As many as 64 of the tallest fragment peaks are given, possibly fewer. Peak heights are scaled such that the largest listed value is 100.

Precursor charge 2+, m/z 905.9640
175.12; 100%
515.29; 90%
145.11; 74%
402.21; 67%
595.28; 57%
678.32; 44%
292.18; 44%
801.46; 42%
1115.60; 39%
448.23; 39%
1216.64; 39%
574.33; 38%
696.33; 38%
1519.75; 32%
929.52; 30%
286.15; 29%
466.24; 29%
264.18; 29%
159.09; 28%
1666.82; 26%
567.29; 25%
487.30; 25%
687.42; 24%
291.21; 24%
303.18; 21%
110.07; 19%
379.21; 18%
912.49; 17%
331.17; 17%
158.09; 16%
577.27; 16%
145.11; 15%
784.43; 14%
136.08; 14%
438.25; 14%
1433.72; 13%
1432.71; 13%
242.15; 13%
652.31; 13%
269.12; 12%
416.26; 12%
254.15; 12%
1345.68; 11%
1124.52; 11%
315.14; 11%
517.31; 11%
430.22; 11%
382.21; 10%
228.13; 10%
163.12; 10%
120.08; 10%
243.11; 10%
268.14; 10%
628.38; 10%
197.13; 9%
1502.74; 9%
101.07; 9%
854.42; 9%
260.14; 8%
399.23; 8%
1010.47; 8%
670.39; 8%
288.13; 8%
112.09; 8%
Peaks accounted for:
101.07 immonium Q
112.09 immonium R-NH3
120.08 immonium F
145.11 cleaved tag
158.09 y1-NH3
159.09 immonium W
175.12 y1
228.13 internal-NL
242.15 internal-LQ
243.11 internal-QN
260.14 internal-TW-CO
264.18 a1
286.15 y2-NH3
288.13 internal-TW
292.18 b1
303.18 y2
315.14 internal-WQ
379.21 b2
399.23 y3-NH3
416.26 y3
438.25 a3
448.23 b3-H2O
466.24 b3
517.31 y4
567.29 a4
574.33 y5
577.27 b4-H2O
595.28 b4
670.39 y6-NH3
678.32 b5-H2O
687.42 y6
696.33 b5
784.43 y7-NH3
801.46 y7
912.49 y8-NH3
929.52 y8
1010.47 b7
1115.60 y9
1124.52 b8
1216.64 y10
1345.68 y11
1432.71 y12
1433.72 y12 13C
1519.75 y13
Candidates: {"(itraq4)-FSSETWQNLGTLQR": "99%"}
Formula: C77[13C]3H123N22[15N]O25; Mass error: +0.2 ppm; Cleavages seen: 13 of 13; Species: Mus musculus; Neutral mass: 1809.913 Da

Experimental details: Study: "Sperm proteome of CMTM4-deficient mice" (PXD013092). Organism(s): Mus musculus. Sample details: material: sperm; itraq mix: Cmtm4 knockout and wild type. The proteins were cleaved with trypsin. Mass spectrometer: Q Exactive.